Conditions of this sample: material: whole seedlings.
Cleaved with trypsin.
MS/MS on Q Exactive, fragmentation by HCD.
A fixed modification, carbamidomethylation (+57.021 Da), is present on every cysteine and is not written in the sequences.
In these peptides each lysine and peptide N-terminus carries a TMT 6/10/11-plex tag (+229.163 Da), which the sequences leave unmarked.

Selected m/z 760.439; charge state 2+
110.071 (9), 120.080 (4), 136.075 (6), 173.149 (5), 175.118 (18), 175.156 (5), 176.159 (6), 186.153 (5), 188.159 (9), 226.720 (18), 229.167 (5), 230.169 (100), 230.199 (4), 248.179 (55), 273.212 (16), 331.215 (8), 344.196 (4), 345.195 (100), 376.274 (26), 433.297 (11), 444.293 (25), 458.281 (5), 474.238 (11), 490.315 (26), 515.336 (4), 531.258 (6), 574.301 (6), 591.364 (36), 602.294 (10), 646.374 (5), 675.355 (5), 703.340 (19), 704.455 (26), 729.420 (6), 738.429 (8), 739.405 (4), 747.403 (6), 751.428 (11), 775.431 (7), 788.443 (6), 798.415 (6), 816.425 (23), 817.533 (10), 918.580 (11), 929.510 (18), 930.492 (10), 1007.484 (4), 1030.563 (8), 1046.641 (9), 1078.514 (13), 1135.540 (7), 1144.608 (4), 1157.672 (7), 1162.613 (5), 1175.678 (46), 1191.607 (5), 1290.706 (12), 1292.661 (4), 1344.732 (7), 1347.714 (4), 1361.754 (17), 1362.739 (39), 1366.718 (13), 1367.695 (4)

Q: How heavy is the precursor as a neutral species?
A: Applying (m/z − 1.00728) × 2 yields 1518.863 Da.

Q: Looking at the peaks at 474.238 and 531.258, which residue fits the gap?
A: The gap is 57.020, which matches glycine (G), residue mass 57.021.

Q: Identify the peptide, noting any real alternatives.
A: {"N(deam)EGATLLTGGK": "99%"}

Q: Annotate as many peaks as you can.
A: 230.17 is whole tag, 345.20 is b1, 1175.68 is y10, 591.36 is y4, 376.27 is y1, 704.46 is y5, 490.32 is y3, 816.43 is b6, 703.34 is b5, 929.51 is b7, 433.30 is y2, 474.24 is b2, 918.58 is y7, 751.43 is prec-H2O++, 817.53 is y6, 602.29 is b4, 1046.64 is y9, 1030.56 is b8, 1157.67 is y10-H2O, 531.26 is b3, 788.44 is a6, 798.42 is b6-H2O, 574.30 is a4, 675.36 is a5, 1144.61 is b10

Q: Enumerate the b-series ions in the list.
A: b1, b2, b3, b4, b5, b6, b7, b8 and b10.

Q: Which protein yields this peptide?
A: Aldehyde dehydrogenase family 2 member C4 (ALDH2C4, Q56YU0), residues 362 to 372 (not unique: other genes encoding it, 1).